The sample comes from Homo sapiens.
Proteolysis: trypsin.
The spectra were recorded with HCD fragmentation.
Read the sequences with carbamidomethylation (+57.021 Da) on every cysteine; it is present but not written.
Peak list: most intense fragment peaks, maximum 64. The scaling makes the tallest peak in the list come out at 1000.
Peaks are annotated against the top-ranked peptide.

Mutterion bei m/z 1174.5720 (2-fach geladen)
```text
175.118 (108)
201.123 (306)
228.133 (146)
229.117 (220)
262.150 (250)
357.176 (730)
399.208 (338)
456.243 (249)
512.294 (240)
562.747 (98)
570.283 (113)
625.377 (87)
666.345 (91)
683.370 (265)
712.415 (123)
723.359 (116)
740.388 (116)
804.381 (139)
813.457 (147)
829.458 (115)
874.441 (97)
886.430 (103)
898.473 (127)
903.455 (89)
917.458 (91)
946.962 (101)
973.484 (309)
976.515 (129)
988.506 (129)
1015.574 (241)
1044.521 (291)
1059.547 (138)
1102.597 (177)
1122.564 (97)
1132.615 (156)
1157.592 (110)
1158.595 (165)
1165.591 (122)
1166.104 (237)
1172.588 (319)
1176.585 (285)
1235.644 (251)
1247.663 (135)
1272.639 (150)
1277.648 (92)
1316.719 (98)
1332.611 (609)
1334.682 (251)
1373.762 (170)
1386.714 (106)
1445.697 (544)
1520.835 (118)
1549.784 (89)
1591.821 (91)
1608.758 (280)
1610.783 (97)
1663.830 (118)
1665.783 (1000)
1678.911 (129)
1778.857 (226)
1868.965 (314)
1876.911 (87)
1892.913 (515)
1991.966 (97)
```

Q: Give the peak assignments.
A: y1 = 175.118; y2 = 262.150; y3 = 399.208; y4 = 512.294; y5 = 625.377; y6 = 712.415; y7 = 813.457; y8 = 973.484; y9 = 1044.521; y10 = 1172.588; y11 = 1332.611; y12 = 1445.697; y12++ = 723.359; y13 = 1608.758; y14 = 1665.783; y15 = 1778.857; y16 = 1892.913; y16++ = 946.962; y17 = 1991.966; b2 = 229.117; b3 = 357.176; b4 = 456.243; b5 = 570.283; b6 = 683.370; b7 = 740.388; b8 = 903.455; b6-NH3 = 666.345; b8-NH3 = 886.430; a2 = 201.123; QV internal = 228.133

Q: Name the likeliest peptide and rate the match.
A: DIQVNLGYLCQACTSLLHSR
How sure: high